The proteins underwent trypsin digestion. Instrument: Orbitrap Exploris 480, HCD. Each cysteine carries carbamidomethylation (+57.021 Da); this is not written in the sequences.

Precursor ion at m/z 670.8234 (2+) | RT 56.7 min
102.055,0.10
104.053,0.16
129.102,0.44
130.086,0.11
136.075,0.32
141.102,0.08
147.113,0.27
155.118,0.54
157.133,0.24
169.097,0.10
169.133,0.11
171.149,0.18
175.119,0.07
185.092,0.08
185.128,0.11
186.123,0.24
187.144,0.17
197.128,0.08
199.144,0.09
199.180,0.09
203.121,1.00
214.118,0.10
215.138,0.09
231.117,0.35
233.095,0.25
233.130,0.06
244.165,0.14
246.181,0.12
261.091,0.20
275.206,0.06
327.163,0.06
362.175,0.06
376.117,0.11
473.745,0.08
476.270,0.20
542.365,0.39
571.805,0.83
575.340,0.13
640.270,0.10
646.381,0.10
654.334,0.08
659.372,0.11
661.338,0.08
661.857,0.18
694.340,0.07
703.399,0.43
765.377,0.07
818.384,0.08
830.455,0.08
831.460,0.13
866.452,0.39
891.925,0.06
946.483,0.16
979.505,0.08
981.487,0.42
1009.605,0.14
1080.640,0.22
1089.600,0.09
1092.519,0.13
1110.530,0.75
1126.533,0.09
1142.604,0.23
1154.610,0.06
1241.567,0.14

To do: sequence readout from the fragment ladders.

The precursor sits at m/z 670.8234 with charge 2+, so the neutral mass is 1339.632 Da.

y ladder as read from the C-terminus, with water plus a proton (19.018) as the base:
y1 147.113: +128.095 = K
y2 246.181: +99.068 = V
y4 476.270: +230.089 = possibly E + T, or M + V (order not shown)
y5 575.340: +99.070 = V
y6 646.381: +71.041 = A
y7 703.399: +57.018 = G
y8 866.452: +163.053 = Y
y9 981.487: +115.035 = D
y10 1110.530: +129.043 = E
y11 1241.567: +131.037 = M
Gap from the last y ion to MH+: 99.07 = V

These singly charged ions give only part of the sequence: VMEDYGAV<230.089>VK.

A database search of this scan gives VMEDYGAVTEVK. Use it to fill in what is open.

230.089 = TE (calculated 230.090)
The whole peptide comes to 1339.633 Da, against 1339.632 measured.

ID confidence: very strong
Labelled peaks: 147.113 y(1); 246.181 y(2); 476.270 y(4); 575.340 y(5); 646.381 y(6); 703.399 y(7); 866.452 y(8); 981.487 y(9); 1110.530 y(10); 1241.567 y(11); 231.117 b(2); 129.102 y(1)-H2O; 130.086 y(1)-NH3; 1092.519 y(10)-H2O; 203.121 a(2); 233.095 internal ME-CO; 261.091 internal ME; 376.117 internal MED; 102.055 immonium E; 104.053 immonium M; 136.075 immonium Y